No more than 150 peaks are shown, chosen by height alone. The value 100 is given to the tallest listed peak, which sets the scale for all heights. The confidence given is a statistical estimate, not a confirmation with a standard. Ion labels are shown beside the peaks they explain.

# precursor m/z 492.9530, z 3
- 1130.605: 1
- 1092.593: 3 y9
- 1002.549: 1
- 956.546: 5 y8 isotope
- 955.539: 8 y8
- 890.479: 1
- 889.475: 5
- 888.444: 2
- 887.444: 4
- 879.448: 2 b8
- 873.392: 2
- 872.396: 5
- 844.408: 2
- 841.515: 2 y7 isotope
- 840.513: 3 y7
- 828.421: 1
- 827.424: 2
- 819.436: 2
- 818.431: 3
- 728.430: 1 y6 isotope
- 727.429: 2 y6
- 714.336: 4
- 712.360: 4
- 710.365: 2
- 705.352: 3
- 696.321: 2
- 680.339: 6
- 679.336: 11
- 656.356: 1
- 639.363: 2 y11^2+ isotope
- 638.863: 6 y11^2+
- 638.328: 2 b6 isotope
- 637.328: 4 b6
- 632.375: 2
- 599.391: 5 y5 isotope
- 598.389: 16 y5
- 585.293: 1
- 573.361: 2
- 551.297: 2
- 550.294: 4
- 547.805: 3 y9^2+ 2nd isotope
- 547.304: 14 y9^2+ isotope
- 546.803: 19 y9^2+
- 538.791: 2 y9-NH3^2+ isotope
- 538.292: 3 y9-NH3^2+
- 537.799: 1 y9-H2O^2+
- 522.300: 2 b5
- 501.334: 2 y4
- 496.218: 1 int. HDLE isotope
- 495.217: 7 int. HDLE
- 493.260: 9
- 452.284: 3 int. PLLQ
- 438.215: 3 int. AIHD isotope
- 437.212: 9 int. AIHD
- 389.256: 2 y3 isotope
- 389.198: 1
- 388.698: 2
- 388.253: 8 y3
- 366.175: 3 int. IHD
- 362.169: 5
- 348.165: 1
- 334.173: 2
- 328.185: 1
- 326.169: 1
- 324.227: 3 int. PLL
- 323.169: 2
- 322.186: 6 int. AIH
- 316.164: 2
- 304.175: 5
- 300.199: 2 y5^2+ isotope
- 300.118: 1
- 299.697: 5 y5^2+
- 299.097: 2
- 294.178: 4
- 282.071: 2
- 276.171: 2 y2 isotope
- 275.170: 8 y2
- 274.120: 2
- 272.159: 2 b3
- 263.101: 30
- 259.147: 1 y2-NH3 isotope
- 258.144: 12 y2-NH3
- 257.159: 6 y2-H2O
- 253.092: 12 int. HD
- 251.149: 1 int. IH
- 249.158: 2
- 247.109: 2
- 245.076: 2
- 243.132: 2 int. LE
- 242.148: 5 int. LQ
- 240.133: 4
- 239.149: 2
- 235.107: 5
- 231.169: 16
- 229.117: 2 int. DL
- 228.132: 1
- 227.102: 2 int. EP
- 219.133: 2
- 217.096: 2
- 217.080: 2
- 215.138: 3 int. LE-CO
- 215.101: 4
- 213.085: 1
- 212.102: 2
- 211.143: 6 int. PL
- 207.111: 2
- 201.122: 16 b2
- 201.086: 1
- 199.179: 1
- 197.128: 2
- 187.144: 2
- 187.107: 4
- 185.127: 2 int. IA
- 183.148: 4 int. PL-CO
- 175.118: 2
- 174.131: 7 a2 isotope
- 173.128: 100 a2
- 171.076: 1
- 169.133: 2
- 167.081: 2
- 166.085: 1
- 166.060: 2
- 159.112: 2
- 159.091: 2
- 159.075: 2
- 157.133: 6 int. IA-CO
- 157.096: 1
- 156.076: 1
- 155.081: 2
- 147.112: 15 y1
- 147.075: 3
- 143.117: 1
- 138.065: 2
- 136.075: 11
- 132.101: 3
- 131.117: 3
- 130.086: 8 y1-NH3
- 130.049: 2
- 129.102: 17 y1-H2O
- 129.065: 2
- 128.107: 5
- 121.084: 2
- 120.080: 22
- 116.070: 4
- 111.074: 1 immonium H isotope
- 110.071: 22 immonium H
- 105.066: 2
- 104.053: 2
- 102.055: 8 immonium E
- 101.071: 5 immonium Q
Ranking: {"SIAIHDLEPLLQK": "99%"}
Chemical formula: C67H113N17O20
Precursor error: +1.6 ppm
Matched intensity: 60%
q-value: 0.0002
From protein: Carboxypeptidase B-like (LOC116306475, A0A6P8IYZ4)
Observed mass: 1475.837 Da
Stretches of unproven order: S1-I2

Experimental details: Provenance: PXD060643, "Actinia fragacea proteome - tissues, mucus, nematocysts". This sample is of Actinia fragacea origin. The sample: extract: SDT buffer protein extract, trypsin digest. Digestion: trypsin. Instrument for these spectra: Q Exactive HF.